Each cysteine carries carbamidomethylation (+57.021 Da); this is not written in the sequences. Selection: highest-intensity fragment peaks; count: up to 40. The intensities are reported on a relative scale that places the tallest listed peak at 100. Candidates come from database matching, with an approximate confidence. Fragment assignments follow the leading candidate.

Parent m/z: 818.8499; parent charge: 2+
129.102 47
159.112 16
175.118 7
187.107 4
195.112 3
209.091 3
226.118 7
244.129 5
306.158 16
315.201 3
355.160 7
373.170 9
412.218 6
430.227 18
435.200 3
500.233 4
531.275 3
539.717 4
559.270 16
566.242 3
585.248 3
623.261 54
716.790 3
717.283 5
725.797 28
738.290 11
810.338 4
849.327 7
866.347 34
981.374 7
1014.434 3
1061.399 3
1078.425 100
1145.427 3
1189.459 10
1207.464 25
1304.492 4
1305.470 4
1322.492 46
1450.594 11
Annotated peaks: 175.12: y1; 306.16: y2; 435.20: y3; 566.24: y4; 623.26: y5; 738.29: y6; 866.35: y7; 981.37: y8; 1078.43: y9; 539.72: y9++; 1207.46: y10; 1322.49: y11; 1450.59: y12; 725.80: y12++; 187.11: b2; 315.20: b3; 430.23: b4; 559.27: b5; 1014.43: b9; 849.33: y7-NH3; 1061.40: y9-NH3; 1189.46: y10-H2O; 1304.49: y11-H2O; 1305.47: y11-NH3; 716.79: y12-H2O++; 717.28: y12-NH3++; 412.22: b4-H2O; 159.11: a2; 531.28: a5; 810.34: p-NH3++; 244.13: int(KD); 355.16: int(KDE-H2O); 373.17: int(KDE)
Interpretation: SVKDEPDQN(deam)GMEMR
Confidence: 99%
Mods: deamidation on N9
Explained intensity: 87%
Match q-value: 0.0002
Order not fixed by the main ion series: S1-V2

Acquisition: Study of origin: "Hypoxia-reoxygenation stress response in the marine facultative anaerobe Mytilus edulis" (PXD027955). Origin (species): Mytilus edulis. Experimental condition: material: digestive gland mitochondria; extract: phosphoprotein enrichment; treatment: hypoxia-reoxygenation (10 min anoxia, 15 min reoxygenation). Proteins were digested with trypsin. Spectra were acquired on Q Exactive.